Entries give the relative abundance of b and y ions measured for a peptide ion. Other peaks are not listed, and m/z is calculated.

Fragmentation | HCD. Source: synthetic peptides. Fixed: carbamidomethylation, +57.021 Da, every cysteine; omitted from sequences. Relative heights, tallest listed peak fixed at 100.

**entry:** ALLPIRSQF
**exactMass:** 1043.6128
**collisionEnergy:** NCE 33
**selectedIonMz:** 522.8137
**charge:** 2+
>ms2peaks
166.086 3 [y1]
185.128 28 [b2]
298.213 3 [b3]
374.211 27 [y6(2+)]
430.753 2 [y7(2+)]
537.278 4 [y4]
650.362 7 [y5]
747.415 100 [y6]
860.499 15 [y7]
//

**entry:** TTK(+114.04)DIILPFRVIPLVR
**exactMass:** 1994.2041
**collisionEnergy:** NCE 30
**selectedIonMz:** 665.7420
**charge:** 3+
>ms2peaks
175.119 2 [y1]
203.103 11 [b2]
445.241 9 [b3]
484.324 4 [y4]
548.853 26 [y9(2+)]
560.267 4 [b4]
605.395 24 [y10(2+)]
661.937 40 [y11(2+)]
673.352 4 [b5]
718.479 38 [y12(2+)]
775.993 100 [y13(2+)]
786.436 3 [b6]
897.062 61 [y14(2+)]
899.520 3 [b7]
947.585 5 [y15(2+)]
//

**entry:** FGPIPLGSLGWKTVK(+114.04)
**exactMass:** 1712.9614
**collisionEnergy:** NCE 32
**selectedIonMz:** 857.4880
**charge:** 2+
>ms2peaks
205.097 3 [b2]
261.156 20 [y1]
302.150 34 [b3]
360.224 8 [y2]
415.234 9 [b4]
461.272 5 [y3]
512.287 3 [b5]
589.367 16 [y4]
625.371 3 [b6]
650.375 25 [y11(2+)]
682.392 1 [b7]
706.917 1 [y12(2+)]
755.443 2 [y13(2+)]
769.424 1 [b8]
775.446 6 [y5]
832.468 18 [y6]
945.552 6 [y7]
1032.584 7 [y8]
1089.605 21 [y9]
1202.689 8 [y10]
1299.742 100 [y11]
1354.752 1 [b13]
1412.826 2 [y12]
1453.820 2 [b14]
//

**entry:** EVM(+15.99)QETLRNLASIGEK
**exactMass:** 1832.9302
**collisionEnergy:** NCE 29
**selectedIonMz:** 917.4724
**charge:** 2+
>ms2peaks
147.113 33 [y1]
333.177 100 [y3]
446.261 33 [y4]
533.293 50 [y5]
803.417 33 [y14(2+)]
1301.652 33 [b11]
1501.768 33 [b13]
//

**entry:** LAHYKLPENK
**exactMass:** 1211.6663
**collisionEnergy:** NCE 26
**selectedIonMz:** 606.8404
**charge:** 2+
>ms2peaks
147.113 9 [y1]
185.128 2 [b2]
261.156 30 [y2]
322.187 30 [b3]
485.251 14 [b4]
487.251 33 [y4]
514.780 100 [y8(2+)]
533.788 5 [b9(2+)]
550.298 23 [y9(2+)]
600.335 14 [y5]
613.346 9 [b5]
726.430 22 [b6]
728.430 18 [y6]
891.493 34 [y7]
952.525 14 [b8]
1028.552 6 [y8]
//